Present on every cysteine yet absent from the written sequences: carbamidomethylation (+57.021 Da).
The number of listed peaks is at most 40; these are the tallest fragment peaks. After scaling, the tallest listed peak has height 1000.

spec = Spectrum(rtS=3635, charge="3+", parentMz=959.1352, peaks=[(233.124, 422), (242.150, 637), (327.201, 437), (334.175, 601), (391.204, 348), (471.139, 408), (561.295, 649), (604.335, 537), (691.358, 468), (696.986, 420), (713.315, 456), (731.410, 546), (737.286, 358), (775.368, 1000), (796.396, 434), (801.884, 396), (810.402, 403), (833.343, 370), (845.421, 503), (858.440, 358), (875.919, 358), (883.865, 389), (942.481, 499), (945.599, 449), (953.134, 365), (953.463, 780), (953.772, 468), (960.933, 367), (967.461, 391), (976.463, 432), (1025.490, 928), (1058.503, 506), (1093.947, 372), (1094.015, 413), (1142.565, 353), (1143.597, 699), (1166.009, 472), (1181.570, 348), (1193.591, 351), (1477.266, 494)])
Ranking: unidentified
Neutral mass: 2874.384 Da

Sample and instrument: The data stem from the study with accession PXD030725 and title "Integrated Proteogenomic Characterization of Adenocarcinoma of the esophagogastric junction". Organism(s): Homo sapiens. The sample: material: esophagogastric junction tissue. The enzyme used for digestion was trypsin. The measurements were made on autoflex.